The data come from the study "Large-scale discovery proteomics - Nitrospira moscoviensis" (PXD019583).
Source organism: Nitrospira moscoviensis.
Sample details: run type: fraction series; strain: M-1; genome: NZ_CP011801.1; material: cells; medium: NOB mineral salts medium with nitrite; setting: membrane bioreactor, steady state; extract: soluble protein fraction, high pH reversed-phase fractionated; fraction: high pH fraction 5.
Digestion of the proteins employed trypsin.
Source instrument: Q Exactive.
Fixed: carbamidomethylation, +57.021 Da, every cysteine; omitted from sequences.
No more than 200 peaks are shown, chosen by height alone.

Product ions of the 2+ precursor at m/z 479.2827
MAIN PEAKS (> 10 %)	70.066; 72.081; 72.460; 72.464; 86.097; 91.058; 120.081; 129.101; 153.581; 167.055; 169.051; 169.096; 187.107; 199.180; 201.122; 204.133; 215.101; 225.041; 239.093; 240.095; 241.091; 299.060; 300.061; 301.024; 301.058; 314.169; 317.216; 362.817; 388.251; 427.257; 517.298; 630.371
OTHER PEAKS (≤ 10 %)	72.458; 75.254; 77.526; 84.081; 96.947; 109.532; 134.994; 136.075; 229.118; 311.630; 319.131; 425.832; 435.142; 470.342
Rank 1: VDLLEALGK
P(correct): 0.99
Modifications: none
Calculated mass: 956.5542 Da
Precursor mass error: -3.5 ppm
Intensity explained: 43%
Cleavages seen: 6 of 8
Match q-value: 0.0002
Taxon: Nitrospira moscoviensis
Neutral mass: 956.551 Da
Stretches of unproven order: V1-D2, G8-K9
Peak labels:
| m/z | ion |
|---|---|
| 72.081 | imm V |
| 84.081 | imm K-NH3 |
| 86.097 | imm L/I |
| 129.101 | y1-H2O |
| 187.107 | a2 |
| 204.133 | y2 |
| 215.101 | b2 |
| 314.169 | int LEA |
| 317.216 | y3 |
| 388.251 | y4 |
| 517.298 | y5 |
| 630.371 | y6 |